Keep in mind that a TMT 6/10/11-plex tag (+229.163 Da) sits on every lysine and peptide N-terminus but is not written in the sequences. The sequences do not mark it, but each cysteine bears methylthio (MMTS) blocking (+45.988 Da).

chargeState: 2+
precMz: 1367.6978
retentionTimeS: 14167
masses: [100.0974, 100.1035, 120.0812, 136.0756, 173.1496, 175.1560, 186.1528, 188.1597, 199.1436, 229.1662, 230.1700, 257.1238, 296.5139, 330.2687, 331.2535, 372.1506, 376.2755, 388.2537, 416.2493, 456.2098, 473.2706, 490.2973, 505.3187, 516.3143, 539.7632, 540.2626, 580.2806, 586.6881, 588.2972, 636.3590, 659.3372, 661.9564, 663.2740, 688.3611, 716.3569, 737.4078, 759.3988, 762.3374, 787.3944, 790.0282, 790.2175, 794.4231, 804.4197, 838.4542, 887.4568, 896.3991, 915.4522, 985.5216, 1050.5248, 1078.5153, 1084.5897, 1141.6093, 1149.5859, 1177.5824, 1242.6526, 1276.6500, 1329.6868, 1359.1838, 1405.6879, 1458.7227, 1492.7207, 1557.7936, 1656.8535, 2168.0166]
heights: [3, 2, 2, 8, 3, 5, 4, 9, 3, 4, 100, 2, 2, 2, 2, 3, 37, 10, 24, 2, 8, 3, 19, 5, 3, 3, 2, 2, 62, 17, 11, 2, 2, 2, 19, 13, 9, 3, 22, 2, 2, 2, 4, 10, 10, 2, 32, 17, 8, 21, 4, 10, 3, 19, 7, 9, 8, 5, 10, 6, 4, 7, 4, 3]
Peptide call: WGDAGAQYVVESTGVFTTMEK (secure, 99%)
Chemical formula: C117[13C]8H190N26[15N]2O38S
Explained intensity: 87%
Cleavages seen: 20 of 20
Neutral mass: 2733.381 Da
Order taken from the database: none
Labelled peaks:
  120.0812 imm(F)
  136.0756 imm(Y)
  199.1436 internal-VV
  230.1700 tag ion
  257.1238 internal-GAQ
  376.2755 y1
  388.2537 a1
  416.2493 b1
  473.2706 b2
  505.3187 y2
  588.2972 b3
  636.3590 y3
  659.3372 b4
  688.3611 a5
  716.3569 b5
  737.4078 y4
  759.3988 a6
  787.3944 b6
  838.4542 y5
  887.4568 a7
  915.4522 b7
  985.5216 y6
  1050.5248 a8
  1078.5153 b8
  1084.5897 y7
  1141.6093 y8
  1149.5859 a9
  1177.5824 b9
  1242.6526 y9
  1276.6500 b10
  1329.6868 y10
  1359.1838 precursor-NH3^2
  1405.6879 b11
  1458.7227 y11
  1492.7207 b12
  1557.7936 y12
  1656.8535 y13

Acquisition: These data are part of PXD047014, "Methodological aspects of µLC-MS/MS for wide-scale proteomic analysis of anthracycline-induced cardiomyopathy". Organism of origin: Oryctolagus cuniculus. LV myocardium lysed in SDC/urea, TCEP/MMTS, acetone precipitation, Lys-C/trypsin digestion, TMT 10-plex labelling and pooling, high-pH reversed-phase fractionation, microflow (HALO C18, 1 mm) or nanoflow LC on Q Exactive Plus, positive mode MS2. Experimental condition: strain: New Zealand White; material: left ventricular myocardium; tmt channels: daunorubicin-treated and saline control, 3 animals each. The proteins had been digested by trypsin. Fragmentation method: HCD.